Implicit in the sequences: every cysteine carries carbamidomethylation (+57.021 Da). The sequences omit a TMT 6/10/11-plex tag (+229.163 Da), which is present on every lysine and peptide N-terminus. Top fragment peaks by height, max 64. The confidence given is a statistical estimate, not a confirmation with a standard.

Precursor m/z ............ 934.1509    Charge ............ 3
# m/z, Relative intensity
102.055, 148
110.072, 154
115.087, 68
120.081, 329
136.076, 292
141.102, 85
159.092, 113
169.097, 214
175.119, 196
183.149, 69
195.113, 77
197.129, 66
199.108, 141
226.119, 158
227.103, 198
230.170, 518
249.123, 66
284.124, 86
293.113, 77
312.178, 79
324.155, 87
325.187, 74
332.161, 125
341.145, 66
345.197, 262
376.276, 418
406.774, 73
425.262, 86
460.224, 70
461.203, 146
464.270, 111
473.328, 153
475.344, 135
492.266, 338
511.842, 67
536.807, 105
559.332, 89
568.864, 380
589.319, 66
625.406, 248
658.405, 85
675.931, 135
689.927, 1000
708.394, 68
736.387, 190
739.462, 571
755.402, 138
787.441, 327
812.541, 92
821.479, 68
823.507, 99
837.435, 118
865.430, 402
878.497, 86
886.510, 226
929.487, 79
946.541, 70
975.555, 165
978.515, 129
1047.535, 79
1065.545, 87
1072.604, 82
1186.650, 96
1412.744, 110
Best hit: DFPFELSPEPPEGGPPGPWILHR
Confidence: 0.99
Modifications: only the fixed ones; Calculated mass: 2799.4223 Da; Precursor error: +3.0 ppm; Intensity explained: 42%; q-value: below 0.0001; From protein: N-terminal kinase-like protein (Scyl1, Q9EQC5); Protein positions: 11-33; Taxon: Mus musculus; Order taken from the database: P8-E9, P11-E12, P18-I20
Fragment ions: 102.06 -> imm(E) | 110.07 -> imm(H) | 120.08 -> imm(F) | 159.09 -> imm(W) | 175.12 -> y1 | 230.17 -> intact tag | 284.12 -> int. PEG | 312.18 -> y2 | 324.16 -> int. PEP | 341.15 -> int. PEGG | 345.20 -> b1 | 425.26 -> y3 | 464.27 -> a2 | 492.27 -> b2 | 536.81 -> y9++ | 589.32 -> b3 | 708.39 -> a4 | 736.39 -> b4 | 755.40 -> y14++ | 821.48 -> y6 | 837.44 -> a5 | 865.43 -> b5 | 878.50 -> y7 | 975.56 -> y8 | 978.52 -> b6 | 1047.54 -> b7-H2O | 1065.55 -> b7 | 1072.60 -> y9 | 1186.65 -> y11 | 1412.74 -> y13
Another precursor seems to contribute: ETVVEVPQVTWEDIGGLEDVK (3+, m/z 934.18): 376.28 -> y1 | 475.34 -> y2 | 559.33 -> b3 | 787.44 -> b5 | 886.51 -> b6 | 946.54 -> y7

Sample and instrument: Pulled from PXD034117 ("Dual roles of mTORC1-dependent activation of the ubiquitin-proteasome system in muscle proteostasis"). Sample species: Mus musculus. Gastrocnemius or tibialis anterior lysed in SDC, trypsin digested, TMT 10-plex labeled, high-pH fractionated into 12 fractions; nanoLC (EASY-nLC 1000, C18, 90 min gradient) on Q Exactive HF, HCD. The digest was prepared with trypsin. Spectra were acquired on Q Exactive HF.